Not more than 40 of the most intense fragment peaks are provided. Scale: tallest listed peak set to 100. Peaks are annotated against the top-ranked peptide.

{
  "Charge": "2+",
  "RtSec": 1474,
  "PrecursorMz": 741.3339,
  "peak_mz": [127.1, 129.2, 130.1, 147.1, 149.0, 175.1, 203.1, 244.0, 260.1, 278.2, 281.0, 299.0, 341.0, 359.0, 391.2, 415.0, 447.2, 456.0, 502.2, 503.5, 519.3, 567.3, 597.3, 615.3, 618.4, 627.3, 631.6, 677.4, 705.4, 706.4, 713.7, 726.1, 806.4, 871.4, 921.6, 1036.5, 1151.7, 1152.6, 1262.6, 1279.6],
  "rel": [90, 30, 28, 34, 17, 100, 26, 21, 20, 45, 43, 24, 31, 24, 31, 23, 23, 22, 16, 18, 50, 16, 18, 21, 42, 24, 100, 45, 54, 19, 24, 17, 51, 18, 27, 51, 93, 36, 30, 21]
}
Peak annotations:
ion	m/z
y(1)	147.1
y(2)	278.2
y(3)	391.2
y(4)	519.3
y(5)	618.4
y(6)	705.4
y(7)	806.4
y(8)	921.6
y(9)	1036.5
y(10)	1151.7
y(11)	1279.6
b(2)	203.1
y(1)-H2O	129.2
y(2)-H2O	260.1
y(4)-NH3	502.2
y(10)-H2O²⁺	567.3
y(11)-NH3	1262.6
a(2)	175.1
y(6) iso1	706.4
y(10) iso1	1152.6
Possible peptides:
1) AMQDDDTSVQIMK (confidence 99%)
Mods: none | Molecular formula: C59H100N16O24S2 | Precursor error: -0.4 ppm | Intensity explained: 56% | Bonds covered: 11 of 12 | Source protein: Uncharacterized protein (Ccel_0182, B8I4L6) | Residues: 118-130 | Order not fixed by the main ion series: A1-M2

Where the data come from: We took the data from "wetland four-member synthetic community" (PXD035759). The sample: organism: Ruminiclostridium cellulolyticum + Desulfovibrio vulgaris + Methanospirillum hungatei + Methanosaeta concilii; strain: H10 + Hildenborough + JF-1 + GP6; material: cells (quad-culture cell pellet); medium: modified VM medium with 10 g/L cellulose. The proteins had been digested by trypsin. Tandem mass spectra were obtained on LTQ Orbitrap Elite by means of HCD fragmentation. MS2 resolution: low (0.5 m/z tolerance).